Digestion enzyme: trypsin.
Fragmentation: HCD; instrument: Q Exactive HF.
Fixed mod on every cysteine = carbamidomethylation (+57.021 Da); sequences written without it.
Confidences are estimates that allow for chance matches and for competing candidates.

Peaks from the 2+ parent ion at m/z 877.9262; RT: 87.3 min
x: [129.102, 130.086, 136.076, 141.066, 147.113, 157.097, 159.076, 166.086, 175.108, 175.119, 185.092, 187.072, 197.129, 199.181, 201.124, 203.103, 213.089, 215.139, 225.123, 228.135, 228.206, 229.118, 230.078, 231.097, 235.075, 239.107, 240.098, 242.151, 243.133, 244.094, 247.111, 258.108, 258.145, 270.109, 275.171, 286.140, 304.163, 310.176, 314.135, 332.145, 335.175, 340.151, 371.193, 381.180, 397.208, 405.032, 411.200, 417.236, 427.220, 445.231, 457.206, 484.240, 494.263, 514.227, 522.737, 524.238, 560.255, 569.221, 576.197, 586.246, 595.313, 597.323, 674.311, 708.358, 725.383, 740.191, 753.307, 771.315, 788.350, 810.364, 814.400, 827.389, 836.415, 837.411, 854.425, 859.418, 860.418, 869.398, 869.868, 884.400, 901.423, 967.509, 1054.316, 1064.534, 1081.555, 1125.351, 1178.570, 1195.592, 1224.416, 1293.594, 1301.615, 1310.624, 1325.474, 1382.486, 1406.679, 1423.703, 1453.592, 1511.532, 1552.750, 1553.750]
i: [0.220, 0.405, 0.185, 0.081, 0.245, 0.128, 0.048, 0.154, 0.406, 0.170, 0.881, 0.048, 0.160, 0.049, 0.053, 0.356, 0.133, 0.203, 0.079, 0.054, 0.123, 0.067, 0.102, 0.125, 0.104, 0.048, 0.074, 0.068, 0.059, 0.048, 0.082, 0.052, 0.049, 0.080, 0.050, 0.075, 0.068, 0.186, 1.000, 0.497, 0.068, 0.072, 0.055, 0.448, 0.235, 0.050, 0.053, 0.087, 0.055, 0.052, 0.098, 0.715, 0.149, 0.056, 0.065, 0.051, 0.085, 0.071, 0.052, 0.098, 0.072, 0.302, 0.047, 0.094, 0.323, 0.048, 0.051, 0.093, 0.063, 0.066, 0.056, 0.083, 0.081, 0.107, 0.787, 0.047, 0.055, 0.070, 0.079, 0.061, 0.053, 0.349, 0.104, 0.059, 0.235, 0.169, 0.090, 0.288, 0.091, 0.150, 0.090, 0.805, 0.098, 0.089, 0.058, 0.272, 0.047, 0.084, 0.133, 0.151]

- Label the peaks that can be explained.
  314.135 b3-H2O, 185.092 b2-H2O, 1310.624 y11, 854.425 y7, 484.240 y4, 332.145 b3, 175.108 a2, 130.086 y1-NH3, 203.103 b2, 967.509 y8, 725.383 y6, 597.323 y5, 1195.592 y10, 1423.703 y12, 147.113 y1, 1081.555 y9, 397.208 y3, 129.102 y1-H2O, 215.139 EI-CO internal, 310.176 y2, 136.076 imm Y, 1553.750 y13 13C, 1293.594 y11-NH3, 213.089 TE-H2O internal, 1552.750 y13, 231.097 TE internal, 230.078 DN internal, 457.206 IDNN internal, 708.358 y6-NH3, 771.315 b7-NH3, 1178.570 y10-NH3, 417.236 a4, 560.255 b5, 836.415 y7-H2O, 225.123 EI-H2O internal, 240.098 EQ-H2O internal, 242.151 QI internal, 229.118 ID internal, 788.350 b7, 884.400 b8-NH3, 1064.534 y9-NH3, 243.133 EI internal, 1406.679 y12-NH3, 427.220 b4-H2O, 371.193 IEQ internal, 228.135 NI internal, 201.124 IS internal, 901.423 b8, 258.108 EQ internal, 445.231 b4

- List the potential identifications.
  {"TTEIDNNIEQISSYK": "99%"}

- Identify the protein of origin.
  Keratin, type I cytoskeletal 10 (KRT10, P13645), residues 348 to 362.

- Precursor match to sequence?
  From the calculated m/z, 877.9258, an error of +0.5 ppm follows.

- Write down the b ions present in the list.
  b2, b3, b4, b5, b7 and b8.